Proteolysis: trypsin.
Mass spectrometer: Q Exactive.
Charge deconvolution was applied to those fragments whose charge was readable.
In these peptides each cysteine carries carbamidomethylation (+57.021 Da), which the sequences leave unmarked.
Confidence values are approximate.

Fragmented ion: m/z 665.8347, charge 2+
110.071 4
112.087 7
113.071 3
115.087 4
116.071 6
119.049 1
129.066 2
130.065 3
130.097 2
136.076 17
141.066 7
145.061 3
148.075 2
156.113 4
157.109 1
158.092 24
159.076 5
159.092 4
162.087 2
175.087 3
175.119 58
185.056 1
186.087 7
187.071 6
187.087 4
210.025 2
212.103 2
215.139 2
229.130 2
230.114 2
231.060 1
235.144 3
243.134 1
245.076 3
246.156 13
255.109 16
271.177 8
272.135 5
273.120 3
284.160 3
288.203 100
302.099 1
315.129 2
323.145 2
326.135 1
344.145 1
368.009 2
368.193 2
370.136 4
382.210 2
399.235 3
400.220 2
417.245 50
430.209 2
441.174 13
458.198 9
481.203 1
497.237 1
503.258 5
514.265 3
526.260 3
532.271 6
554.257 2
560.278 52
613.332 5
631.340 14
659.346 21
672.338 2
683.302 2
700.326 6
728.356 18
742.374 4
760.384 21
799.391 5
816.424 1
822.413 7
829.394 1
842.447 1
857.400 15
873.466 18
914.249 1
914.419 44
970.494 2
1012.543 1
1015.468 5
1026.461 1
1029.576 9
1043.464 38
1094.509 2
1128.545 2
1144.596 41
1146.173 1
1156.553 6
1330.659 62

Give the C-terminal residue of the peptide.
The residue is arginine (R).

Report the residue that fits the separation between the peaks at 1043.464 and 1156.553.
The observed gap, 113.089, agrees with the residue mass of leucine or isoleucine (L/I), 113.084.

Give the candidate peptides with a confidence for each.
* ADDRIEVDELR: confident

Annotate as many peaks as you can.
imm. R-NH3 = 112.087; y1-H2O+ = 157.109; y1-NH3+ = 158.092; a2+ = 159.076; y1+ = 175.119; b2+ = 187.071; internal-IE-CO = 215.139; internal-DD = 231.060; internal-IE = 243.134; internal-DE = 245.076; y2-NH3+ = 271.177; internal-DR = 272.135; y2+ = 288.203; b3+ = 302.099; internal-EVD-H2O = 326.135; internal-EVD = 344.145; y3-H2O+ = 399.235; y3-NH3+ = 400.220; y3+ = 417.245; b4-NH3+ = 441.174; b4+ = 458.198; y4-H2O+ = 514.265; y4+ = 532.271; b5-NH3+ = 554.257; y5-H2O+ = 613.332; y5+ = 631.340; b6-NH3+ = 683.302; b6+ = 700.326; y6-H2O+ = 742.374; y6+ = 760.384; b7+ = 799.391; y7+ = 873.466; b8+ = 914.419; y8-NH3+ = 1012.543; a9+ = 1015.468; y8+ = 1029.576; b9+ = 1043.464; y9+ = 1144.596; b10+ = 1156.553; prec+ = 1330.659

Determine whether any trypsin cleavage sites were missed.
Number missed: 1, directly after R4.